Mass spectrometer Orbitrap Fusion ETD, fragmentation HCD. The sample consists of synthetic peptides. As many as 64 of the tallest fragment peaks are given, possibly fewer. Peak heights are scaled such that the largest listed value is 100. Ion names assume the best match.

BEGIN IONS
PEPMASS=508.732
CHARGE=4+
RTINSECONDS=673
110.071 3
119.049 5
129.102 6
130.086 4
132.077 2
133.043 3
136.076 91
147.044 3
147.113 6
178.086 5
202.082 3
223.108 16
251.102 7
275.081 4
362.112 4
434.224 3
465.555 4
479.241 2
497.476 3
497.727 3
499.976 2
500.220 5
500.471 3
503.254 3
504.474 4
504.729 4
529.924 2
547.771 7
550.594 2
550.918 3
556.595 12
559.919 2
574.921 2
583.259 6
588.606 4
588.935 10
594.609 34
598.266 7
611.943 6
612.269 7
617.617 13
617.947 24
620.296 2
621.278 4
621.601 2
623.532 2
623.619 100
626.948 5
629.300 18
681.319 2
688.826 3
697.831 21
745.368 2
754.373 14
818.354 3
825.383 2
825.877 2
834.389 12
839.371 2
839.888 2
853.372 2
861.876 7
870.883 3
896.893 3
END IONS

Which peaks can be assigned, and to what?
ion	m/z
y(1)+ +K	147.113
y(4)+ +TGE	434.224
y(8)++	479.241
y(9)++ +H	547.771
y(10)++ +Y	629.300
y(11)++ +H	697.831
y(11)+++	465.555
y(12)++ +L	754.373
y(12)+++	503.254
y(13)++ +C[Carbamidomethyl]	834.389
y(13)+++	556.595
y(14)+++ +N	594.609
y(15)+++ +S	623.619
b(2)+ +YS	251.102
y(1)-H2O+	129.102
y(1)-NH3+	130.086
y(10)-H2O++	620.296
y(11)-H2O++	688.826
y(12)-H2O++	745.368
y(13)-H2O++	825.383
y(13)-NH3++	825.877
a(2)+	223.108
parent-NH3++++	504.474
internal SN	202.082
internal NC[Carbamidomethyl]	275.081
internal SNC[Carbamidomethyl]	362.112
imm. H	110.071
imm. C(cam)	133.043
imm. Y	136.076
parent-NH3++++ M+1	504.729

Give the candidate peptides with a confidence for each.
YSNC[Carbamidomethyl]LHYHERTHTGEK (prob. 0.99)

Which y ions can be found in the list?
y1, y4, y8, y9, y10, y11, y12, y13, y14 and y15.

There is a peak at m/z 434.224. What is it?
What appears at m/z 434.224 is y(4)+, namely the last 4 residues (TGEK), charge 1+.

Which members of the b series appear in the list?
b2.

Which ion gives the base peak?
The signal at m/z 623.619 is annotated y(15)+++: the last 15 residues (SNCLHYHERTHTGEK), charge 3+.